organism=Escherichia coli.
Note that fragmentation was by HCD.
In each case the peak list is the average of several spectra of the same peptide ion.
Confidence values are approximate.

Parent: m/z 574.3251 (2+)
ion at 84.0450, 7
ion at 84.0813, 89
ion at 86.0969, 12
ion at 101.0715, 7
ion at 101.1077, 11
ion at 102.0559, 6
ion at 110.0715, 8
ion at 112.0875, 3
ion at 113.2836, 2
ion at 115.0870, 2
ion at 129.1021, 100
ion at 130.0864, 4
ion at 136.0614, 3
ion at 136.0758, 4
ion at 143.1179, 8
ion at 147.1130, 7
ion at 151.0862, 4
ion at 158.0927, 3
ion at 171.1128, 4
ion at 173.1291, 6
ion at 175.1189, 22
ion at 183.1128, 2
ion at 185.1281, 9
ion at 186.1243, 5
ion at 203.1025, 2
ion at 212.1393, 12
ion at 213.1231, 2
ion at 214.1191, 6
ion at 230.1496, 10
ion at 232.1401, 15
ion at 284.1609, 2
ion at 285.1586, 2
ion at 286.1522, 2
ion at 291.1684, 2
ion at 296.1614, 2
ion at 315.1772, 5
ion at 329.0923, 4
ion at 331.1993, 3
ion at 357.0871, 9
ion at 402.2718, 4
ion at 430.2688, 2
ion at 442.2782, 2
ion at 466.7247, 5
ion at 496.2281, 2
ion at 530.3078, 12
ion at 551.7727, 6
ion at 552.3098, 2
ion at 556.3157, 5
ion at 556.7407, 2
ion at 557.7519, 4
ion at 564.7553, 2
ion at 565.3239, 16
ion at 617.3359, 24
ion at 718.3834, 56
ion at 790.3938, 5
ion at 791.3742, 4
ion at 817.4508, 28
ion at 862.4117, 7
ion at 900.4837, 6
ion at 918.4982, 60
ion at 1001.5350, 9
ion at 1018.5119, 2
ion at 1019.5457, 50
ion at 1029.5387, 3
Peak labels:
  84.0450 immonium Q-NH3
  84.0813 immonium K-NH3
  86.0969 immonium L/I
  101.0715 immonium Q
  101.1077 a1+
  112.0875 immonium R-NH3
  143.1179 int. GL-CO
  158.0927 y1-NH3+
  171.1128 int. GL
  175.1189 y1+
  203.1025 int. TT
  212.1393 b2-H2O+
  213.1231 b2-NH3+
  230.1496 b2+
  286.1522 y2-NH3+
  331.1993 b3+
  402.2718 a4+
  430.2688 b4+
  530.3078 y5+
  565.3239 precursor-H2O++
  617.3359 y6+
  718.3834 y7+
  817.4508 y8+
  900.4837 y9-H2O+
  918.4982 y9+
  1001.5350 y10-H2O+
  1019.5457 y10+
Potential peptides: {"KTTVTSGGLQR": "99%"}
Modifications: none
Formula: C47H86N16O17
Monoisotopic mass: 1146.6357 Da
Intensity explained: 64%
Protein match: Antigen 43 (flu, P39180)
Protein positions: 112-122
Order not fixed by the main ion series: G7-Q10